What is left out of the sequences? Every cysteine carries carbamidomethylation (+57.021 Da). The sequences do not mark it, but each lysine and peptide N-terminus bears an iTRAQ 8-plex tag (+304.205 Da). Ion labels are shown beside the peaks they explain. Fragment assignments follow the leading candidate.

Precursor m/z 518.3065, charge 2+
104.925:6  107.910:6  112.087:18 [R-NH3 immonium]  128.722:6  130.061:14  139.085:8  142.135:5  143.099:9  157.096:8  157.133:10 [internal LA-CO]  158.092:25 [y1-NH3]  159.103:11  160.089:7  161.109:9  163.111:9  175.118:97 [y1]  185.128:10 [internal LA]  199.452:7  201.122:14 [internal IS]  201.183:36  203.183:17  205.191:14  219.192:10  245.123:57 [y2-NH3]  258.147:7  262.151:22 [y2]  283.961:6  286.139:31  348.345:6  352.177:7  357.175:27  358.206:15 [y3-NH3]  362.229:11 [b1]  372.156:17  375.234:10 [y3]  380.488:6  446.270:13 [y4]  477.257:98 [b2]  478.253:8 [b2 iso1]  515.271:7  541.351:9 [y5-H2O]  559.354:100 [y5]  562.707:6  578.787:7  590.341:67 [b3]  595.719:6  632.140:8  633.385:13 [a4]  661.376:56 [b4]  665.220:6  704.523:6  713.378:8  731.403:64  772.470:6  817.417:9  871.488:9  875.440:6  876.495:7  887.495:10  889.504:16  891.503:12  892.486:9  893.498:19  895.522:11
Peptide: GDLAISR (confidence 99%)
Monoisotopic mass: 1034.6027 Da; Matched intensity: 56%; Observed mass: 1034.598 Da; Residues the ladder does not order: none

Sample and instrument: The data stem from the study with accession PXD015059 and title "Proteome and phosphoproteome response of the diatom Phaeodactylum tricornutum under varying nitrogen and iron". The biological source of the sample is Phaeodactylum tricornutum. Experimental condition: material: cells; fraction: fraction 2. Instrument for these spectra: LTQ Orbitrap Velos.